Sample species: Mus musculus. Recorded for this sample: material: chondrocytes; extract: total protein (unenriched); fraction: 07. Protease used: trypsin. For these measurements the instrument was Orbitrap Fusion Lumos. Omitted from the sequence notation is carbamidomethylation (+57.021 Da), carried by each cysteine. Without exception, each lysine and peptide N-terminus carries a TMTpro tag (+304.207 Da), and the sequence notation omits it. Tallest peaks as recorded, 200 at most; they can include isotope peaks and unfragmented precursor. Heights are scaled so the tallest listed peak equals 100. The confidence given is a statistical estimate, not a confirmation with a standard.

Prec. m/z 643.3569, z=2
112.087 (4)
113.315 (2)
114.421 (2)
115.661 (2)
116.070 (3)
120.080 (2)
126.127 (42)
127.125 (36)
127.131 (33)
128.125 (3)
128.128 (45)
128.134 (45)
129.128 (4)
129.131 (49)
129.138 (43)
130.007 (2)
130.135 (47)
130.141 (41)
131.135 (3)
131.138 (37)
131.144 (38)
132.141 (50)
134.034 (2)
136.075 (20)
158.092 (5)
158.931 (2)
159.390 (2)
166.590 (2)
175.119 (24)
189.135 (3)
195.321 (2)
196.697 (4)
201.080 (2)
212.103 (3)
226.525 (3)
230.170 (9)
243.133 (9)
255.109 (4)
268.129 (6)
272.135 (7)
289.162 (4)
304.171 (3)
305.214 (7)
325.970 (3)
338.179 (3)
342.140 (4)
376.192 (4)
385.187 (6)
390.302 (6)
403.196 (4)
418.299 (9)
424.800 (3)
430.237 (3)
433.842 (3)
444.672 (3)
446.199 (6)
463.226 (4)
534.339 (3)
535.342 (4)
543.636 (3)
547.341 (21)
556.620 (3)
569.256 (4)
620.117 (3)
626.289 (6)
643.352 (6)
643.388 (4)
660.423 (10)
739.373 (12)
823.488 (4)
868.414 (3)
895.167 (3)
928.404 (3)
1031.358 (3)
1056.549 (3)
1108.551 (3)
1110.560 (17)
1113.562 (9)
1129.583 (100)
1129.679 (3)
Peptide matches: {"LELYSSNR": 0.99}
Calculated mass: 1284.6999 Da | Precursor error: -0.5 ppm | Bond coverage: 7 of 7 | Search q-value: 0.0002 | Source protein: Transmembrane 9 superfamily member 4 (Tm9sf4, Q8BH24) | Protein positions: 144-151 | Organism: Mus musculus | Neutral mass: 1284.699 Da
Fragment annotation: reporter at 132.14; reporter at 129.13; reporter at 130.14; reporter at 128.13; reporter at 128.13; reporter at 129.14; reporter at 126.13; reporter at 130.14; reporter at 131.14; reporter at 131.14; reporter at 127.13; reporter at 127.13; y1 at 175.12; b2 at 547.34; imm(Y) at 136.08; y6 at 739.37; b3 at 660.42; b1 at 418.30; cleaved tag at 305.21; y2-NH3 at 272.14; y5 at 626.29; precursor^2 at 643.35; y4-NH3 at 446.20; a1 at 390.30; y1-NH3 at 158.09; y2 at 289.16; b4 at 823.49; imm(R-NH3) at 112.09; y4 at 463.23; reporter at 129.13; y3 at 376.19; reporter at 131.14; y7 at 868.41; reporter at 128.13